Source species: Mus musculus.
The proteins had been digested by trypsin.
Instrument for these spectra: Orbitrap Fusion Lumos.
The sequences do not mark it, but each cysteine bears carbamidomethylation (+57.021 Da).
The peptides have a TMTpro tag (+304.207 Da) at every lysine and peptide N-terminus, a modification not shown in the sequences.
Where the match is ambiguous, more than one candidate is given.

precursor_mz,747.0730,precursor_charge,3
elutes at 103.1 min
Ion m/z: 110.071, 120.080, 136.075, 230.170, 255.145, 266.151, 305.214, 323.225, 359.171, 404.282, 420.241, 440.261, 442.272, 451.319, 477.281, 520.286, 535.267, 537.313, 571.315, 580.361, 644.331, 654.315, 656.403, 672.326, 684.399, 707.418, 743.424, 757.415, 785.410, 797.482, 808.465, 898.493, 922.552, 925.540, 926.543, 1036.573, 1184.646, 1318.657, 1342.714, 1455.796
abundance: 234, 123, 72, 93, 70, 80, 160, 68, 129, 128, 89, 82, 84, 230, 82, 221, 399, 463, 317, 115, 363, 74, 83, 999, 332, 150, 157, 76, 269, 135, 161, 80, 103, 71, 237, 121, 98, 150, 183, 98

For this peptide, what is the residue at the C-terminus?
Arginine [R].

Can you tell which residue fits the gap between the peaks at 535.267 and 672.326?
Subtraction gives 137.059, which matches the residue mass of histidine (H) (137.059).

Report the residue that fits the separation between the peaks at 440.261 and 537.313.
Gap: 97.052 | Match: proline (P) | Residue mass: 97.053

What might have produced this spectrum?
DN[+0.9840]HLLGTFDLTGIPPAPR [confident]

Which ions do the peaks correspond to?
- 440.261: y(4)
- 537.313: y(5)
- 707.418: y(7)
- 808.465: y(8)
- 1036.573: y(10)
- 420.241: b(1)
- 535.267: b(2)
- 672.326: b(3)
- 785.410: b(4)
- 898.493: b(5)
- 1318.657: b(9)
- 255.145: y(2)-NH3
- 520.286: y(5)-NH3
- 654.315: b(3)-H2O
- 644.331: a(3)
- 757.415: a(4)
- 266.151: int. PPA
- 110.071: imm. H
- 120.080: imm. F
- 305.214: tag ion

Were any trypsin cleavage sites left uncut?
No site was missed.

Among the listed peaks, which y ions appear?
y4, y5, y7, y8 and y10.

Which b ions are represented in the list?
b1, b2, b3, b4, b5 and b9.